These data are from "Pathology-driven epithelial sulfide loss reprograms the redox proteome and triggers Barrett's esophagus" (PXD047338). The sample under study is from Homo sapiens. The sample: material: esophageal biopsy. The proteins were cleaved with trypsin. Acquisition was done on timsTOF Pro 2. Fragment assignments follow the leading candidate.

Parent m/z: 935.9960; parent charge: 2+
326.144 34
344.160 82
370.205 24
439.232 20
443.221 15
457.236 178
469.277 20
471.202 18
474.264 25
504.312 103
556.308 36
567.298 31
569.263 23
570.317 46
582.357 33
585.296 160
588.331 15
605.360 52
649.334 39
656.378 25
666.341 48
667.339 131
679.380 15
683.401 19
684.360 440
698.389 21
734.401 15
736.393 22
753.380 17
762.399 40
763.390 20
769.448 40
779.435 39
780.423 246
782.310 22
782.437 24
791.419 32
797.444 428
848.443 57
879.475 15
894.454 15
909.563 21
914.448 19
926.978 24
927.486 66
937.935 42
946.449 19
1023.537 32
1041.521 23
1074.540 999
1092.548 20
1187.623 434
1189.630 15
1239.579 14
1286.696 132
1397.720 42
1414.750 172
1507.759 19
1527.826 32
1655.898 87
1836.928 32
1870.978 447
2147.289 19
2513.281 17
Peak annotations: 504.312 y4+, 605.360 y5+, 734.401 y6+, 791.419 y7+, 848.443 y8+, 1074.540 y10+, 1187.623 y11+, 1286.696 y12+, 1414.750 y13+, 1527.826 y14+, 1655.898 y15+, 457.236 b4+, 585.296 b5+, 684.360 b6+, 797.444 b7+, 1023.537 b9+, 588.331 y5-NH3+, 1397.720 y13-NH3+, 326.144 b3-H2O+, 439.232 b4-H2O+, 666.341 b6-H2O+, 667.339 b6-NH3+, 779.435 b7-H2O+, 780.423 b7-NH3+, 769.448 a7+, 926.978 parent-H2O++, 927.486 parent-NH3++, 1870.978 parent+, 370.205 int(QIQ)
Best hit: NTQIQVLPEGGETPIFK [secure]
Modifications: none | Monoisotopic mass: 1869.9836 Da | Bond coverage: 11 of 16 | Protein match: Scinderin (SCIN, Q9Y6U3) | Residues: 325-341 | Measured neutral mass: 1869.977 Da